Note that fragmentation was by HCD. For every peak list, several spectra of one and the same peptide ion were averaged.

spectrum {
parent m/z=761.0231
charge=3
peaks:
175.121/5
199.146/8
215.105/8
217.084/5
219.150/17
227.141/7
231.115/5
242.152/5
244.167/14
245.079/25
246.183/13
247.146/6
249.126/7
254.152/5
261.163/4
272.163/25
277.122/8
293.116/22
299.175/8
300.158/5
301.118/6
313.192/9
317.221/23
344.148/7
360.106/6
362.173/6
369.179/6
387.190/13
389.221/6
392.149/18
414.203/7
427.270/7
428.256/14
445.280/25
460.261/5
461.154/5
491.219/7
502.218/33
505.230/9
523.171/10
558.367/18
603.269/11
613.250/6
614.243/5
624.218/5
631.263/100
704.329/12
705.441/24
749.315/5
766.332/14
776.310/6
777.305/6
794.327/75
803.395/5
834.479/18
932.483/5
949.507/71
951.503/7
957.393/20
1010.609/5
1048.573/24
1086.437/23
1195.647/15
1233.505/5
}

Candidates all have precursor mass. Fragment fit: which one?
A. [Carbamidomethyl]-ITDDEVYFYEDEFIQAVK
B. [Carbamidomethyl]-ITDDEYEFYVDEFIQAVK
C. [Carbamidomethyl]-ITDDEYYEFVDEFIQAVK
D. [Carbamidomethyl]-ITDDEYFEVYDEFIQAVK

C, namely [Carbamidomethyl]-ITDDEYYEFVDEFIQAVK.

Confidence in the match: confident, 99%
What each peak is:
- 215.105: internal VD
- 217.084: internal TD
- 219.150: internal FV-CO
- 242.152: internal IQ
- 244.167: a2
- 245.079: internal DE
- 246.183: y2
- 247.146: internal FV
- 249.126: internal EF-CO
- 254.152: b2-H2O
- 261.163: internal FI
- 272.163: b2
- 277.122: internal EF
- 293.116: internal EY
- 299.175: internal QAV
- 313.192: internal IQA
- 317.221: y3
- 344.148: internal VDE
- 360.106: internal DDE
- 362.173: internal FVD
- 369.179: b3-H2O
- 387.190: b3
- 389.221: internal FIQ
- 392.149: internal DEF
- 427.270: y4-H2O
- 428.256: y4-NH3
- 445.280: y4
- 460.261: internal FIQA
- 461.154: internal TDDE
- 491.219: internal EFVD
- 502.218: b4
- 505.230: internal DEFI
- 523.171: internal DDEY
- 558.367: y5
- 603.269: a5
- 613.250: b5-H2O
- 614.243: b5-H2O isotope
- 631.263: b5
- 704.329: y17+++
- 705.441: y6
- 766.332: a6
- 776.310: b6-H2O
- 794.327: b6
- 834.479: y7
- 932.483: y8-NH3
- 949.507: y8
- 957.393: b7
- 1048.573: y9
- 1086.437: b8
- 1195.647: y10
- 1233.505: b9